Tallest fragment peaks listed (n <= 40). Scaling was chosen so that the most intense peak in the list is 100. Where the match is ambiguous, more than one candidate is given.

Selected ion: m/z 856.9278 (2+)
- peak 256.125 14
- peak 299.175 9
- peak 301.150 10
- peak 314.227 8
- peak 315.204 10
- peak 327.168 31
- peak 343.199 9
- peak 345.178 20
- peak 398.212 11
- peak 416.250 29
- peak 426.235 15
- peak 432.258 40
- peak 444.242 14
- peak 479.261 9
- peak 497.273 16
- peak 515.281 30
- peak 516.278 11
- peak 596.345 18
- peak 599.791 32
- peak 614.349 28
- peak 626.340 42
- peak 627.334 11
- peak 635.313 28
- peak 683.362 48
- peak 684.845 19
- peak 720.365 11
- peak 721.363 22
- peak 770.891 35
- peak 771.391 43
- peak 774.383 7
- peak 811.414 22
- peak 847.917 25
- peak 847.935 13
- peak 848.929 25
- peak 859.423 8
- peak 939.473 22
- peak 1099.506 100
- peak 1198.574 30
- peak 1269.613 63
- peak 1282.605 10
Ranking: {"TATAVAVC(+57.02)QQGH(+57.02)GSIR": 0.75, "none of these": 0.25}
Measured neutral mass: 1711.841 Da
Assignments:
  432.258 y4
  626.340 y5
  683.362 y6
  811.414 y7
  939.473 y8
  1099.506 y9
  1198.574 y10
  599.791 y10^2+
  1269.613 y11
  635.313 y11^2+
  684.845 y12^2+
  720.365 y13^2+
  770.891 y14^2+
  345.178 b4
  444.242 b5
  515.281 b6
  614.349 b7
  774.383 b8
  256.125 b3-H2O
  327.168 b4-H2O
  426.235 b5-H2O
  497.273 b6-H2O
  596.345 b7-H2O
  416.250 a5
  847.917 precursor-H2O^2+
  343.199 internal ATAV
  771.391 y14^2+ isotope

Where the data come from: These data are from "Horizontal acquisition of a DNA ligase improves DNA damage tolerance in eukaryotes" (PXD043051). Species of origin: Adineta vaga. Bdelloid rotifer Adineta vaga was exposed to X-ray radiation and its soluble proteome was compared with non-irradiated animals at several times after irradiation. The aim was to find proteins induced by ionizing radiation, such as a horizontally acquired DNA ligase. Experimental condition: material: whole animal soluble protein extract. Digestion was done with trypsin. Instrument: timsTOF Pro.